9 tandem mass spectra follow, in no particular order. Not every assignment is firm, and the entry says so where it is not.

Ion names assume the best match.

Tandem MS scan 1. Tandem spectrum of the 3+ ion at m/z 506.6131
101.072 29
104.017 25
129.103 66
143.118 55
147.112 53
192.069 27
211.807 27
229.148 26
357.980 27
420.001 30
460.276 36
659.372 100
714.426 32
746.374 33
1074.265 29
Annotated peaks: 147.112 (y1), 460.276 (y4), 659.372 (y6), 746.374 (b6), 129.103 (y1-H2O), 101.072 (imm. Q)
Interpretation: IM[+15.9949]KDELIAQLAEK (prob. 90%)
Neutral mass: 1516.817 Da

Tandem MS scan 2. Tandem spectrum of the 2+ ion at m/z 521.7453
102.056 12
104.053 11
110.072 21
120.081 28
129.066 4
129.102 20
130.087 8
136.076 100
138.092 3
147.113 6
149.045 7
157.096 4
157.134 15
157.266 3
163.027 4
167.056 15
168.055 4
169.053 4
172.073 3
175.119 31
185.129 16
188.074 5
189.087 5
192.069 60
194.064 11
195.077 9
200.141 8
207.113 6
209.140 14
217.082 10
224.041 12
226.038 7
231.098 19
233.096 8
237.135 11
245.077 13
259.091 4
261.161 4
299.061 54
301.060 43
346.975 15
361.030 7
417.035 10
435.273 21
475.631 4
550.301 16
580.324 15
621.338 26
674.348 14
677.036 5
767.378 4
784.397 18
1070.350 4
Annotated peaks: 175.119 (y1), 435.273 (y3), 550.301 (y4), 621.338 (y5), 784.397 (y6), 259.091 (b2), 767.378 (y6-NH3), 102.056 (a1), 231.098 (a2), 120.081 (imm. F), 136.076 (imm. Y)
Interpretation: EEYADFIR (prob. 99%)
Neutral mass: 1041.476 Da

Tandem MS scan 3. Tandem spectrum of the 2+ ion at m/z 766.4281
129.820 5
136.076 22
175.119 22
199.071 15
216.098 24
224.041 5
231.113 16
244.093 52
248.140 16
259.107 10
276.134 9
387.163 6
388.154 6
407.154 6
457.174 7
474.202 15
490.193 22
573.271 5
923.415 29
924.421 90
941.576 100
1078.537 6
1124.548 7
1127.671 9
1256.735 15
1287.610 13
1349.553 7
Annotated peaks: 175.119 (y1), 941.576 (y8), 1127.671 (y10), 276.134 (b2), 259.107 (b2-NH3), 387.163 (b3-H2O), 388.154 (b3-NH3), 474.202 (b4-H2O), 573.271 (b5-H2O), 248.140 (a2)
Interpretation: QFESVPELVSLKR (prob. 90%)
Neutral mass: 1530.842 Da

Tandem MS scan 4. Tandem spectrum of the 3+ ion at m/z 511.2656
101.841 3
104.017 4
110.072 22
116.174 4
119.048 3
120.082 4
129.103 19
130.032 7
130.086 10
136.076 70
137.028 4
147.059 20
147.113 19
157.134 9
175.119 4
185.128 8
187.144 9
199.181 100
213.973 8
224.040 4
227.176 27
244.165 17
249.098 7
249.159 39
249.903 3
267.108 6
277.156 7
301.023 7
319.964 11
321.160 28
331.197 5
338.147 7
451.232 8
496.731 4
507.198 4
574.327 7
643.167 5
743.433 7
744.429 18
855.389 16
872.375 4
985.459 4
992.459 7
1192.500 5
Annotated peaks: 147.113 (y1), 321.160 (y2), 855.389 (y6), 992.459 (y7), 496.731 (y7^2), 227.176 (b2), 129.103 (y1-H2O), 130.086 (y1-NH3), 199.181 (a2), 157.134 (internal IA-CO), 185.128 (internal IA), 249.098 (internal EH-H2O), 267.108 (internal EH), 338.147 (internal AEH), 451.232 (internal IAEH), 110.072 (imm. H), 136.076 (imm. Y)
Interpretation: ILIAEHYEELC[+71.0371]K (prob. 90%)
Neutral mass: 1530.775 Da

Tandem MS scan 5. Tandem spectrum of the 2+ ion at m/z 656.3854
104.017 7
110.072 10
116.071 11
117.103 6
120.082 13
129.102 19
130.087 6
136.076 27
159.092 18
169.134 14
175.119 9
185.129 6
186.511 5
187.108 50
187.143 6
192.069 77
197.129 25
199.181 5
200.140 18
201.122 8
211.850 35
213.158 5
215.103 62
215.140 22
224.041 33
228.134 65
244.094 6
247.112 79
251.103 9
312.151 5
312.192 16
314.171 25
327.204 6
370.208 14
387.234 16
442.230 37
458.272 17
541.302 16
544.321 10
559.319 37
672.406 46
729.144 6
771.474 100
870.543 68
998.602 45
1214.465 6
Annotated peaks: 175.119 (y1), 771.474 (y7), 870.543 (y8), 998.602 (y9), 215.103 (b2), 314.171 (b3), 442.230 (b4), 541.302 (b5), 187.108 (a2), 327.204 (internal VVQ)
Interpretation: DVVQVLITAPTR (prob. 40%); else DVVQLVITAPTR (prob. 35%)
These differ by one swap of neighbours.
Neutral mass: 1310.756 Da

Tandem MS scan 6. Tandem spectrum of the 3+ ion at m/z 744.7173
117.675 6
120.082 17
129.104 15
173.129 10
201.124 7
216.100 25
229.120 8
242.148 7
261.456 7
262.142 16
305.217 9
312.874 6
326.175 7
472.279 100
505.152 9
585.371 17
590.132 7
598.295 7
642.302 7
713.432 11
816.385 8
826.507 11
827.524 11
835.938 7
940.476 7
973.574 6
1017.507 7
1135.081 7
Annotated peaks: 262.142 (y2), 472.279 (y4), 585.371 (y5), 713.432 (y6), 826.507 (y7), 973.574 (y8), 816.385 (b8), 129.104 (y1-H2O), 173.129 (internal TV-CO), 201.124 (internal TV), 229.120 (internal VE), 326.175 (internal PID), 120.082 (imm. F)
Interpretation: GGKDETVETVENFLQIPIDK (prob. 90%)
Neutral mass: 2231.130 Da

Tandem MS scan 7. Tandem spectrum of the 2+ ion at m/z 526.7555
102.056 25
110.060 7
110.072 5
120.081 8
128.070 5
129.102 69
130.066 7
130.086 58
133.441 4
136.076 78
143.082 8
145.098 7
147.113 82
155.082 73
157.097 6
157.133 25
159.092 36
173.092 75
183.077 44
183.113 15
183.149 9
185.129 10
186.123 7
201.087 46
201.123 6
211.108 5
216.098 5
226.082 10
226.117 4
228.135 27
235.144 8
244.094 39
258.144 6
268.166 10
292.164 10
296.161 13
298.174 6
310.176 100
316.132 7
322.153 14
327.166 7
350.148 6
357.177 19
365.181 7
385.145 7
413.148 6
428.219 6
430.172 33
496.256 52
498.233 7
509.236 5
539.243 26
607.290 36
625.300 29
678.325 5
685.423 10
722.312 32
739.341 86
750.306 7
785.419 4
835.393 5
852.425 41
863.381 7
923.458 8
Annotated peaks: 147.113 (y1), 310.176 (y2), 496.256 (y3), 625.300 (y4), 739.341 (y5), 852.425 (y6), 923.458 (y7), 201.087 (b2), 428.219 (b4), 129.102 (y1-H2O), 130.086 (y1-NH3), 292.164 (y2-H2O), 607.290 (y4-H2O), 722.312 (y5-NH3), 835.393 (y6-NH3), 183.077 (b2-H2O), 296.161 (b3-H2O), 539.243 (b5-H2O), 102.056 (a1), 173.092 (a2), 157.133 (internal AL-CO), 185.129 (internal AL), 216.098 (internal NE-CO), 226.082 (internal NE-H2O), 228.135 (internal LN), 244.094 (internal NE), 316.132 (internal EW), 322.153 (internal WY-CO), 350.148 (internal WY), 357.177 (internal LNE), 430.172 (internal NEW), 136.076 (imm. Y), 159.092 (imm. W)
Interpretation: EALNEWYK (prob. 99%)
Neutral mass: 1051.496 Da

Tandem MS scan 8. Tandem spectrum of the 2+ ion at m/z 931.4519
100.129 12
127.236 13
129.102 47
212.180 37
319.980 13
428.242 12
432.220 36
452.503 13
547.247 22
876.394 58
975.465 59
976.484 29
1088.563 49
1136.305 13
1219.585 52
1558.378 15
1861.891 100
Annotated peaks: 432.220 (y3), 547.247 (y4), 876.394 (y7), 975.465 (y8), 1088.563 (y9), 1219.585 (y10), 1861.891 (precursor)
Interpretation: KAAENEMIVTLDDQER (prob. 90%)
Neutral mass: 1860.889 Da

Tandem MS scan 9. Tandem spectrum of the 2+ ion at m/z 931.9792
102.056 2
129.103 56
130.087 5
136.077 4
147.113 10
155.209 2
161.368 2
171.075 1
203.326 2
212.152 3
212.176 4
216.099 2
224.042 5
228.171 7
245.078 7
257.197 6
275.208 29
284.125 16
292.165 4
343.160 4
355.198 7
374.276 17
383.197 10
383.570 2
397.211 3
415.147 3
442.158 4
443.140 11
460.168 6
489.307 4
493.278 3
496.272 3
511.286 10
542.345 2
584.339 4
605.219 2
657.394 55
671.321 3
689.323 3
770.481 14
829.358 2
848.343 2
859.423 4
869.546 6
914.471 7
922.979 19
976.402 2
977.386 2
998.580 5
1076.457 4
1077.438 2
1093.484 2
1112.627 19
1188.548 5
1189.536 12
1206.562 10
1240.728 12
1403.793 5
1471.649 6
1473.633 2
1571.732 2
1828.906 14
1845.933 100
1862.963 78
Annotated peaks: 147.113 (y1), 275.208 (y2), 374.276 (y3), 489.307 (y4), 657.394 (y6), 770.481 (y7), 869.546 (y8), 998.580 (y9), 1112.627 (y10), 1240.728 (y11), 1403.793 (y12), 216.099 (b2), 460.168 (b4), 1093.484 (b9), 1206.562 (b10), 129.103 (y1-H2O), 130.087 (y1-NH3), 257.197 (y2-H2O), 859.423 (y15-NH3^2), 442.158 (b4-H2O), 443.140 (b4-NH3), 605.219 (b5-H2O), 848.343 (b7-NH3), 976.402 (b8-H2O), 977.386 (b8-NH3), 1076.457 (b9-NH3), 1188.548 (b10-H2O), 1189.536 (b10-NH3), 1471.649 (b13-H2O), 1571.732 (b14-NH3), 922.979 (precursor-H2O^2), 1862.963 (precursor), 228.171 (internal VK), 245.078 (internal DE), 284.125 (internal PAD), 292.165 (internal YK), 343.160 (internal NEV), 397.211 (internal LPAD), 511.286 (internal PADVK), 102.056 (imm. E), 136.077 (imm. Y)
Interpretation: QSDEYKNEVLPADVKK (prob. 99%)
Neutral mass: 1861.944 Da

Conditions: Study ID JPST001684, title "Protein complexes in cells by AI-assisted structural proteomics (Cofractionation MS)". The sample was prepared from Bacillus subtilis subsp. subtilis str. 168. Digestion enzyme: trypsin. The mass spectrometer used for acquisition was Q Exactive.